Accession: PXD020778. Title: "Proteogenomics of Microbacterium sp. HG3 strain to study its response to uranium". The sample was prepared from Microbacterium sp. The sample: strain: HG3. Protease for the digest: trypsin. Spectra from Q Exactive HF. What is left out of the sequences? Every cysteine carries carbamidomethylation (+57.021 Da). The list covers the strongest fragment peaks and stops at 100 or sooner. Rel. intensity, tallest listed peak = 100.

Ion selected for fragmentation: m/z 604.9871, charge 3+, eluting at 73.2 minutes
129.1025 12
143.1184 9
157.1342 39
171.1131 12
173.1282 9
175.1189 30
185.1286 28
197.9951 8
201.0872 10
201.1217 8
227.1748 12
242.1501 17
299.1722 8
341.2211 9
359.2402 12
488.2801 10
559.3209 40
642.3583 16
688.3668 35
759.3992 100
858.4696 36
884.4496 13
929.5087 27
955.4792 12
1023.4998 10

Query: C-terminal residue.
R (arginine).

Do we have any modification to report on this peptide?
No, none to report.

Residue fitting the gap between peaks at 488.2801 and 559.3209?
The step is 71.0408; alanine (A) has residue mass 71.0371 and matches it.

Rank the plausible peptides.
{"IAGVAGDTAQAVAEAELAR": "99%"}

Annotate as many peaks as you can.
  175.12 y1+
  359.24 y3+
  488.28 y4+
  559.32 y5+
  688.37 y6+
  759.40 y7+
  858.47 y8+
  929.51 y9+
  185.13 b2+
  242.15 b3+
  341.22 b4+
  884.45 b10+
  955.48 b11+
  157.13 a2+
  143.12 internal VA-CO
  171.11 internal VA
  201.09 internal AE
  299.17 internal QAV

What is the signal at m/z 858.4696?
Ion: y8+. m/z: 858.4696. Corresponds to the last 8 residues (VAEAELAR), charge 1+.

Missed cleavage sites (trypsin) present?
No missed sites.